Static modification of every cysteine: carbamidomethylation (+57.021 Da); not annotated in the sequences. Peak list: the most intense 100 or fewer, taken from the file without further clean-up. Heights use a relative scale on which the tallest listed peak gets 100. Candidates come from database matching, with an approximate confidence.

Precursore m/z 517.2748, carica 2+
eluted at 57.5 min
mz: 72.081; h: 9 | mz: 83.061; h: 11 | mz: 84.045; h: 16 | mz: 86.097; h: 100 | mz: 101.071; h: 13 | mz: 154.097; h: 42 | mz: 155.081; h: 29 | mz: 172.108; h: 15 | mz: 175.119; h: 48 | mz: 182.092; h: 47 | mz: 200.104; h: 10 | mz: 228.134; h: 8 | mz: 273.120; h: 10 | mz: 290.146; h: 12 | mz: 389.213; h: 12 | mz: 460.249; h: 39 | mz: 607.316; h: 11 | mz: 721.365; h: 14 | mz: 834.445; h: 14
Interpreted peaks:
immonium V: 72.081
immonium Q-NH3: 84.045
immonium L/I: 86.097
a1: 101.071
a2: 172.108
y1: 175.119
b2-H2O: 182.092
b2: 200.104
int LN: 228.134
y2-NH3: 273.120
y2: 290.146
y3: 389.213
y4: 460.249
y5: 607.316
y6: 721.365
y7: 834.445
Proposed peptide: QALNFAVDR (prob. 0.99)
Formula: C45H72N14O14
Explained intensity: 82%
Bonds covered: 7 of 8
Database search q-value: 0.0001

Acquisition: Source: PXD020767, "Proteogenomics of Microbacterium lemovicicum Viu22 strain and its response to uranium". The analysed material came from Microbacterium sp. LEw-1055. The sample: strain: Viu22. Digestion: trypsin. The peptides were measured on Q Exactive HF.